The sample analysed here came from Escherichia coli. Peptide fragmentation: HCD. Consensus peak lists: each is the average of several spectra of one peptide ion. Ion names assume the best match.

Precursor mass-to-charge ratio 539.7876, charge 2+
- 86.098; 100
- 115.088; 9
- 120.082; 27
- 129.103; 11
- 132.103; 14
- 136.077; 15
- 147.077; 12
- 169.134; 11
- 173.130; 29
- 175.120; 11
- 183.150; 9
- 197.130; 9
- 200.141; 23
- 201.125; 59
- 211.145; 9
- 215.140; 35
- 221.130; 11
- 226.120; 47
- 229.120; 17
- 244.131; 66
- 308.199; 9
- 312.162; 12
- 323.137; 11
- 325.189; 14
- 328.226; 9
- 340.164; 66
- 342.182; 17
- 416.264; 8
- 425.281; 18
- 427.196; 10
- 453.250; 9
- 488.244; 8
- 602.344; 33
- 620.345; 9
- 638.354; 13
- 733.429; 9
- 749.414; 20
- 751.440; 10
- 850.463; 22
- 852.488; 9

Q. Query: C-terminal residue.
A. Arginine (R).

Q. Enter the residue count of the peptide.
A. 8 residues.

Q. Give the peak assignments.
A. y1 (175.120), y3 (416.264), y4 (602.344), y5 (749.414), y6 (850.463), b2 (229.120), a2 (201.125), imm(L/I) (86.098), imm(F) (120.082)

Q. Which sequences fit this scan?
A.
- DLTFWQLR [0.99]

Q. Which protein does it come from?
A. Intermembrane phospholipid transporter YhdP (yhdP, P46474), residues 107 to 114.

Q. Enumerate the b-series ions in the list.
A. b2.

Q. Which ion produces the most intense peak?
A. The peak at m/z 86.098 is the ion imm(L/I), which here means the immonium ion of leucine or isoleucine.